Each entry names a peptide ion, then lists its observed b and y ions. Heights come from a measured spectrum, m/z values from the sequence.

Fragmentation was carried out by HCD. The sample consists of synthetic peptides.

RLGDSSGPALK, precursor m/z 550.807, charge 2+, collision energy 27
```text
    147.113:44% <y1>
    260.197:27% <y2>
    337.167:4% <b7++>
    385.693:19% <b8++>
    421.212:31% <b9++>
    428.287:9% <y4>
    442.241:44% <b4>
    477.754:11% <b10++>
    485.308:4% <y5>
    529.273:4% <b5>
    616.305:6% <b6>
    659.372:35% <y7>
    673.326:32% <b7>
    770.379:1% <b8>
    831.421:2% <y9>
    841.416:100% <b9>
    944.505:4% <y10>
    954.500:76% <b10>
```

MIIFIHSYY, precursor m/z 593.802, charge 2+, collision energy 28
```text
    182.081:14% <y1>
    245.132:62% <b2>
    345.145:2% <y2>
    358.216:10% <b3>
    432.177:2% <y3>
    471.740:6% <y7++>
    505.284:3% <b4>
    569.235:27% <y4>
    682.320:16% <y5>
    755.427:2% <b6>
    829.388:40% <y6>
    842.459:4% <b7>
    942.472:100% <y7>
    1005.523:3% <b8>
    1055.556:12% <y8>
```

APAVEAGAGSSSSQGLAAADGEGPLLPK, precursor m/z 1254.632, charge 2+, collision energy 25
```text
    147.113:3% <y1>
    169.097:6% <b2>
    240.134:9% <b3>
    244.166:100% <y2>
    339.203:15% <b4>
    357.250:23% <y3>
    468.245:27% <b5>
    539.282:32% <b6>
    567.386:15% <y5>
    596.304:20% <b7>
    624.408:34% <y6>
    667.341:37% <b8>
    724.362:16% <b9>
    753.451:3% <y7>
    810.472:46% <y8>
    811.394:16% <b10>
    898.427:9% <b11>
    925.499:21% <y9>
    985.458:11% <b12>
    996.536:32% <y10>
    1021.013:13% <y23++>
    1067.573:34% <y11>
    1072.491:7% <b13>
    1085.535:7% <y24++>
    1135.069:9% <y25++>
    1138.610:39% <y12>
    1170.588:3% <y26++>
    1200.549:21% <b14>
    1219.114:10% <y27++>
    1251.694:8% <y13>
    1257.571:5% <b15>
    1308.716:34% <y14>
    1370.655:22% <b16>
    1436.774:9% <y15>
    1441.692:23% <b17>
    1512.729:17% <b18>
    1523.806:17% <y16>
    1583.766:11% <b19>
    1610.838:15% <y17>
    1697.870:17% <y18>
    1698.793:25% <b20>
    1784.902:12% <y19>
    1841.924:26% <y20>
    1884.857:10% <b22>
    1912.961:7% <y21>
    1941.878:4% <b23>
    1969.983:21% <y22>
```